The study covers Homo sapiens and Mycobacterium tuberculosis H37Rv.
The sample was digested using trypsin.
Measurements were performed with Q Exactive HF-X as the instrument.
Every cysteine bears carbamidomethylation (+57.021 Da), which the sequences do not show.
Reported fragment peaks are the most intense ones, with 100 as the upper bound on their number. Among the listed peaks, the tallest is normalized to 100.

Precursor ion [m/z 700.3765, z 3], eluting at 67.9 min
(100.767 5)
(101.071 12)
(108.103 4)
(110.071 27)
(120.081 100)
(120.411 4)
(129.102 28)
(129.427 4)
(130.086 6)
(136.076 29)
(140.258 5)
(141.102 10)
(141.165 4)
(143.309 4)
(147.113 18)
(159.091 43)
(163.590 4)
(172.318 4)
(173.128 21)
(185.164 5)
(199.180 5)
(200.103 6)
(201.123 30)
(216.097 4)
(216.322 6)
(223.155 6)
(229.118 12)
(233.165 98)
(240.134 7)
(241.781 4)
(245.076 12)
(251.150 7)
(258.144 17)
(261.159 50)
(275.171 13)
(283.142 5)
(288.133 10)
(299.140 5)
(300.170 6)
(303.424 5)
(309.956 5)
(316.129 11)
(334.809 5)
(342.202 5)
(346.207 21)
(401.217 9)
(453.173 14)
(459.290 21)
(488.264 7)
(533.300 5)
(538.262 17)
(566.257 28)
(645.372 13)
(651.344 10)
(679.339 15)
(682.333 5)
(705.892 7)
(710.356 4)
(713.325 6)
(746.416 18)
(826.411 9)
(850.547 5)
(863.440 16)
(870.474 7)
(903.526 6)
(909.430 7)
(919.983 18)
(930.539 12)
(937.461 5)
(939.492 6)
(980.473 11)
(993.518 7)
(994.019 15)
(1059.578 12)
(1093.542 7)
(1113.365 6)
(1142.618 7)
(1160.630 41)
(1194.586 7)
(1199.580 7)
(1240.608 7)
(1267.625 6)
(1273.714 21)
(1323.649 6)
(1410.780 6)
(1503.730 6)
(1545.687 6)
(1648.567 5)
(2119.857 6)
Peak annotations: 147.11 -> y1 +K | 275.17 -> y2 +Q | 346.21 -> y3 +A | 459.29 -> y4 +L | 645.37 -> y5 +W | 746.42 -> y6 +T | 930.54 -> y8 +AL | 1059.58 -> y9 +E | 1160.63 -> y10 +T | 1273.71 -> y11 +I | 1410.78 -> y12 +H | 705.89 -> y12^2+ | 863.44 -> y15^2+ +DEA | 919.98 -> y16^2+ +I | 993.52 -> y17^2+ +F | 261.16 -> b2 +IF | 826.41 -> b7 | 939.49 -> b8 +I | 1240.61 -> b11 +TEA | 129.10 -> y1-H2O | 130.09 -> y1-NH3 | 258.14 -> y2-NH3 | 1142.62 -> y10-H2O | 233.17 -> a2 | 200.10 -> int(AQ) | 201.12 -> int(ID-CO) | 223.16 -> int(HI-CO) | 229.12 -> int(ID) | 245.08 -> int(DE) | 251.15 -> int(HI) | 288.13 -> int(TW) | 300.17 -> int(WL) | 401.22 -> int(LTW) | 453.17 -> int(DEAH) | 101.07 -> imm. Q | 110.07 -> imm. H | 120.08 -> imm. F | 159.09 -> imm. W | 994.02 -> y17^2+ isotope
Proposed peptide: IFIDEAHITEALTWLAQK
Probability: 0.99
PTMs: none
Monoisotopic mass: 2098.1099 Da
Precursor error: -1.1 ppm
Explained intensity: 68%
Cleavages seen: 15 of 17
Precursor neutral mass: 2098.108 Da
Order taken from the database: D4-A6